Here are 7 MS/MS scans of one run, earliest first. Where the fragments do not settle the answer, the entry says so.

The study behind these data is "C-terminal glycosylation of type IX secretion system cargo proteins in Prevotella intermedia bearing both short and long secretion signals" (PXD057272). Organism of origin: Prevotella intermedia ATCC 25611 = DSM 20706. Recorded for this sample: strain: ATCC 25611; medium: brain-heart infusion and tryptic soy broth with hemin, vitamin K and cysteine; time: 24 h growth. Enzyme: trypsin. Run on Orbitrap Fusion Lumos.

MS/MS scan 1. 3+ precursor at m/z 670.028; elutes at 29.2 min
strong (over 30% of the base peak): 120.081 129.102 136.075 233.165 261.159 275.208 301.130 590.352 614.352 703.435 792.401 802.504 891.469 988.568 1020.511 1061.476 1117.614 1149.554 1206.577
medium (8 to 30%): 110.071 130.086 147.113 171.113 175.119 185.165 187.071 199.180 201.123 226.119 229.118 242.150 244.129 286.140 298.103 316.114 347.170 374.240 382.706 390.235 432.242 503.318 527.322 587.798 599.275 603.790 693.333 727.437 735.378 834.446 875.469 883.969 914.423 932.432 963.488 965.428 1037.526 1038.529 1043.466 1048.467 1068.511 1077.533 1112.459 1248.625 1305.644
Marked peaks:
147.11 y1
275.21 y2
390.24 y3
503.32 y4
590.35 y5
703.44 y6
802.50 y7
988.57 y9
1117.61 y10
883.97 y15^2+
242.15 b2
693.33 b5
347.17 b5^2+
792.40 b6
891.47 b7
1020.51 b8
1077.53 b9
1206.58 b10
603.79 b10^2+
1305.64 b11
129.10 y1-H2O
130.09 y1-NH3
187.07 EG internal
201.12 IS internal
229.12 VE internal
244.13 DK internal
286.14 VEG internal
298.10 EGE-H2O internal
316.11 EGE internal
110.07 immonium H
Candidate peptides:
1. IQEH[+57.0215]QVVEGEVISIDKK [fair, 70%]
Observed mass: 2007.062 Da

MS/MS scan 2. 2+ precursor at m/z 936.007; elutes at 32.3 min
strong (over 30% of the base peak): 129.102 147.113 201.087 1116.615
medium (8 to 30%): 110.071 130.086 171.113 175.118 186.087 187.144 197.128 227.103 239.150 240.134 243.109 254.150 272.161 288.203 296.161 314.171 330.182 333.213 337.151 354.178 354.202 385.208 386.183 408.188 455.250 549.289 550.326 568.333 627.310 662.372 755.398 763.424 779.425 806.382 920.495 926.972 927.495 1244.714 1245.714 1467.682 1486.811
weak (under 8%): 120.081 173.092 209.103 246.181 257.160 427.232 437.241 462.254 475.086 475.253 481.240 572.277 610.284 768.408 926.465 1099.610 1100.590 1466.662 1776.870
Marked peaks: no ion series assigned
Candidate peptides: no peptide assigned
Observed mass: 1869.999 Da

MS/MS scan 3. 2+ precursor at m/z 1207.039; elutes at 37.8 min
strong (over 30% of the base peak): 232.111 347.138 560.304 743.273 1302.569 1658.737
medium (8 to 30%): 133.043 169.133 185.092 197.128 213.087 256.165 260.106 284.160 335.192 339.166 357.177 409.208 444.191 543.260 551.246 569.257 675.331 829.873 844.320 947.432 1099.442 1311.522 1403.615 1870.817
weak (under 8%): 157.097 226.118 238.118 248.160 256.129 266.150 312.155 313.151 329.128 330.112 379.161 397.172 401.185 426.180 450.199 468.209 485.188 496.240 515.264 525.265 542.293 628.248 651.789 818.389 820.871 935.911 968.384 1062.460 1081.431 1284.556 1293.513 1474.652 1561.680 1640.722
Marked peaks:
248.16 y2
335.19 y3
560.30 y5
675.33 y6
818.39 y7
947.43 y8
1062.46 y9
1302.57 y11
651.79 y11^2+
1403.62 y12
1474.65 y13
1561.68 y14
1658.74 y15
829.87 y15^2+
1870.82 y17
935.91 y17^2+
260.11 b2
347.14 b3
444.19 b4
543.26 b5
542.29 y5-H2O
1284.56 y11-H2O
1640.72 y15-H2O
820.87 y15-H2O^2+
329.13 b3-H2O
426.18 b4-H2O
133.04 a1
232.11 a2
515.26 a5
157.10 SP-CO internal
169.13 PV-CO internal
185.09 SP internal
197.13 PV internal
213.09 PD internal
226.12 PQ internal
238.12 PSA-H2O internal
256.13 PSA internal
266.15 VSP-H2O internal
284.16 VSP internal
312.16 VPD internal
313.15 PQS internal
357.18 PSAT internal
397.17 PDPS internal
409.21 PVPD internal
468.21 PDPSA internal
485.19 PE[+14.0157]DE internal
569.26 PDPSAT internal
628.25 PE[+14.0157]DEE[+14.0157] internal
743.27 PE[+14.0157]DEE[+14.0157]D internal
Candidate peptides:
1. C[+57.0215]VSPVPDPSATPE[+14.0157]DEE[+14.0157]DPQSTK [good, 85%]
Bond coverage: 16 of 21; Observed mass: 2412.063 Da

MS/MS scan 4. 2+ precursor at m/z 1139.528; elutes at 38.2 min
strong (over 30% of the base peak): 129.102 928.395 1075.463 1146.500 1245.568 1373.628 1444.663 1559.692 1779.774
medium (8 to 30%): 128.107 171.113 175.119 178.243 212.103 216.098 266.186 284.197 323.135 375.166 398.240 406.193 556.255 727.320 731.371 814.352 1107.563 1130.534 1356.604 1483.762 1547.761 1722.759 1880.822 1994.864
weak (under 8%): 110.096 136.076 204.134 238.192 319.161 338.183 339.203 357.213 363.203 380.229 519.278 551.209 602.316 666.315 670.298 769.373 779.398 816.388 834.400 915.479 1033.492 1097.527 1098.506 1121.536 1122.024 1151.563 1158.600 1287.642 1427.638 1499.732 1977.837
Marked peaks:
175.12 y1
338.18 y2
556.26 y4
670.30 y5
727.32 y6
814.35 y7
928.40 y8
1075.46 y9
1146.50 y10
1245.57 y11
1373.63 y12
1444.66 y13
1559.69 y14
1722.76 y15
1779.77 y16
1880.82 y17
1994.86 y18
284.20 b2
398.24 b3
834.40 b7
1033.49 b9
1356.60 y12-NH3
1427.64 y13-NH3
1977.84 y18-NH3
266.19 b2-H2O
380.23 b3-H2O
816.39 b7-H2O
128.11 a1
1130.53 p-H2O^2+
171.11 VA internal
216.10 NT internal
136.08 immonium Y
Candidate peptides:
1. [+42.0106]-LKNTGYDAQVAFNSGNSMYR [tentative, 55%]
2. LK[+42.0106]NTGYDAQVAFNSGNSMYR [speculative, 35%]
Observed mass: 2277.041 Da

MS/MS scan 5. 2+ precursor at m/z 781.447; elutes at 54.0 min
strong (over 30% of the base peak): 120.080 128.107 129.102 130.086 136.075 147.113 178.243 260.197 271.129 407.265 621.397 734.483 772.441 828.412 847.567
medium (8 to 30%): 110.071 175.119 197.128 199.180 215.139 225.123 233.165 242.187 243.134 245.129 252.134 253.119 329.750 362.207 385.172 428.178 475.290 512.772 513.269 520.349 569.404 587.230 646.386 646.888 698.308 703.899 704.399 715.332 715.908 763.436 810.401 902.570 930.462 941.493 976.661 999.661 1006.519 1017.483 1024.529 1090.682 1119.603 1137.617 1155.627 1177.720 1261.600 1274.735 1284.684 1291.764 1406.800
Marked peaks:
147.11 y1
260.20 y2
407.27 y3
520.35 y4
621.40 y5
734.48 y6
847.57 y7
1090.68 y9
1177.72 y10
1291.76 y11
646.39 y11^2+
715.33 b6
828.41 b7
941.49 b8
1155.63 b10
130.09 y1-NH3
242.19 y2-H2O
1274.74 y11-NH3
698.31 b6-NH3
810.40 b7-H2O
1024.53 b9-H2O
512.77 b9-H2O^2+
513.27 b9-NH3^2+
1137.62 b10-H2O
1284.68 b11-H2O
129.10 a1
772.44 p-H2O^2+
197.13 IT-H2O internal
215.14 IT internal
362.21 TLF internal
475.29 ITLF internal
120.08 immonium F
646.89 y11^2+ 13C
Candidate peptides:
1. [+43.0058]-INNSDKIITLFIK [good, 90%]
Bond coverage: 10 of 12; Organism: Prevotella intermedia; Observed mass: 1560.879 Da

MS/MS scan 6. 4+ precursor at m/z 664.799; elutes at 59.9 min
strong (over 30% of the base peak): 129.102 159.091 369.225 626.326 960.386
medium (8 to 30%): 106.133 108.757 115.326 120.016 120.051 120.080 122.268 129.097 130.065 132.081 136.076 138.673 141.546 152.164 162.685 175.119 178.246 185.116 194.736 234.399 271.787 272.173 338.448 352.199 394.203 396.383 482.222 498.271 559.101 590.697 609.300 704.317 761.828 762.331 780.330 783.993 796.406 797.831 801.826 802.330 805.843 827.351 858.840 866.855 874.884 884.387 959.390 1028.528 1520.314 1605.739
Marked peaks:
175.12 y1
272.17 y2
369.23 y3
185.12 y3^2+
498.27 y4
626.33 y5
704.32 y11^2+
761.83 y12^2+
827.35 y13^2+
801.83 b13^2+
959.39 b15^2+
352.20 y3-NH3
609.30 y5-NH3
874.88 y14-H2O^2+
159.09 immonium W
762.33 y12^2+ 13C
802.33 b13^2+ 13C
Candidate peptides:
1. WTDKVMELMDTVDEWIQEPPR with a calcium ion in place of two protons (+37.947 Da); the site is not settled [good, 90%]
Organism: Prevotella intermedia; Observed mass: 2655.167 Da

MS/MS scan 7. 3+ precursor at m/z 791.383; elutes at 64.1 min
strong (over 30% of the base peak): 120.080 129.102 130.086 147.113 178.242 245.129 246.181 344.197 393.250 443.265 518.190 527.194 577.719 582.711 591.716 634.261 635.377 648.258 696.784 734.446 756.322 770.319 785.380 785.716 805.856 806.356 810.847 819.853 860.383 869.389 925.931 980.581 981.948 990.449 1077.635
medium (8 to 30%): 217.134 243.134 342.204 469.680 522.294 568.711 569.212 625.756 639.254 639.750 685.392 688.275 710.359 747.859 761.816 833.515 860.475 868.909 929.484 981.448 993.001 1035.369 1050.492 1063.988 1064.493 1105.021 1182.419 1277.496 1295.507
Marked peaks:
147.11 y1
246.18 y2
393.25 y3
522.29 y4
635.38 y5
734.45 y6
833.52 y7
980.58 y8
1077.64 y9
1182.42 b11
1295.51 b12
129.10 y1-H2O
130.09 y1-NH3
1035.37 b10-H2O
1277.50 b12-H2O
785.38 p-H2O^3+
342.20 VIE internal
344.20 PFV internal
443.27 PFVV internal
685.39 PFVVIE internal
120.08 immonium F
785.72 p-H2O^3+ 13C
Candidate peptides:
1. EDGSQAQLGEELPFVVIEFVK, carrying a calcium ion in place of two protons (+37.947 Da) at an undetermined site [good, 90%]
Observed mass: 2371.127 Da